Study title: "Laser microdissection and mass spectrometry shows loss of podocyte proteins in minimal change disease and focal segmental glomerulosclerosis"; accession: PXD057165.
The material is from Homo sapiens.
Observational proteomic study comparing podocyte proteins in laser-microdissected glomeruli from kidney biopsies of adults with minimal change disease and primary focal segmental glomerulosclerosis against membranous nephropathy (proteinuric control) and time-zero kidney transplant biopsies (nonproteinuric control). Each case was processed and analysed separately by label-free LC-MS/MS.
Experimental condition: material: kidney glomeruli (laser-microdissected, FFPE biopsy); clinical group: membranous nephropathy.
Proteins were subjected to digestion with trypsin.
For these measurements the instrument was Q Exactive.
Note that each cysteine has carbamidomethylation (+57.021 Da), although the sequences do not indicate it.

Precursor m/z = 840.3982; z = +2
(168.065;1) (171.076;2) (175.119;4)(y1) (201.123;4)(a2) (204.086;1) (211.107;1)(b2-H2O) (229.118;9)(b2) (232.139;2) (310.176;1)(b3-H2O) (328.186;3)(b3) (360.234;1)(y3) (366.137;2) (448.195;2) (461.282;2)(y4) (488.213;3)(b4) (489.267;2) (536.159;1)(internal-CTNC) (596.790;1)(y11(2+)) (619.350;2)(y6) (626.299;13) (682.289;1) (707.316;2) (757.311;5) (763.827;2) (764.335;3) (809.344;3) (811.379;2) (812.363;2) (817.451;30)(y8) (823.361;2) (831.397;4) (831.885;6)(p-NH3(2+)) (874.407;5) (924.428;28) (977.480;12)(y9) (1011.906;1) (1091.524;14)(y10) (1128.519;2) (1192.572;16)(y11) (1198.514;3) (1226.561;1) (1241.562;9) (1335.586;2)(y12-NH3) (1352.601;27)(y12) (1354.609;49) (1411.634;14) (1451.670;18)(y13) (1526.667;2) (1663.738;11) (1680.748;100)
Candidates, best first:
1) EVVCTNCPTGTTGKR [0.99]
Molecular formula: C66H114N22O25S2
Monoisotopic mass: 1678.7767 Da
Matched intensity: 36%
Cleavages seen: 10 of 14
Protein match: Laminin subunit gamma-1 (LAMC1, P11047)
Residues: 789-803
Order not fixed by the main ion series: E1-V2, P8-T9, G10-T11, G13-K14